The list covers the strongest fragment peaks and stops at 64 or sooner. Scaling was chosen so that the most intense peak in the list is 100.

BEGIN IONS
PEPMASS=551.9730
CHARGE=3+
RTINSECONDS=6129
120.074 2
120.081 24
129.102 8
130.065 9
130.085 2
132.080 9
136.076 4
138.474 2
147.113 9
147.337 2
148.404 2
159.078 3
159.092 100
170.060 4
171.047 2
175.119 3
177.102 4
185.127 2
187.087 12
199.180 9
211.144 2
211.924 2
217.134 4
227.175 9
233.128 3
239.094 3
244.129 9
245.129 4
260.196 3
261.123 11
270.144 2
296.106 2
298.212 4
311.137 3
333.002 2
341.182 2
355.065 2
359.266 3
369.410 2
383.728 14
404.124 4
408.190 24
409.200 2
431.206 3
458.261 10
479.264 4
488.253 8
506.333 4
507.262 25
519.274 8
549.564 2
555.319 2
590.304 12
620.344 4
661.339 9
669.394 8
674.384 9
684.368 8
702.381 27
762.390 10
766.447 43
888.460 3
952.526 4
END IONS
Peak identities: {"147.113": "y1+ +K", "260.196": "y2+ +I", "359.266": "y3+ +V", "506.333": "y4+ +F", "669.394": "y5+ +Y", "766.447": "y6+ +P", "383.728": "y6++", "952.526": "y7+ +W", "244.129": "b2+ +KD", "458.261": "b4+ +TL", "702.381": "b6+ +PF", "888.460": "b7+ +W", "129.102": "y1-H2O+", "130.085": "y1-NH3+", "684.368": "b6-H2O+", "674.384": "a6+", "211.144": "internal LP", "217.134": "internal PF-CO", "233.128": "internal PY-CO", "245.129": "internal PF", "261.123": "internal PY", "311.137": "internal YF", "408.190": "internal PYF", "431.206": "internal PFW", "507.262": "internal PYFV", "620.344": "internal PYFVI", "120.081": "imm(F)", "136.076": "imm(Y)", "159.092": "imm(W)"}
Peptide: KDTLPFWPYFVIK
Estimated confidence: 99%
Theoretical neutral mass: 1652.8967 Da | Precursor mass error: +0.3 ppm | Share of listed intensity explained: 71% | Cleavages seen: 9 of 12 | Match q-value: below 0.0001 | Stretches of unproven order: K1-D2, T3-L4, P5-F6

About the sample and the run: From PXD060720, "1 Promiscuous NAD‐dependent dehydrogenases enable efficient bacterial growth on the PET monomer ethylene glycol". In terms of species, the sample is from Paracoccus denitrificans SD1. Recorded for this sample: material: cells. The protease used was trypsin. Spectra from Orbitrap Exploris 480, fragmentation method HCD.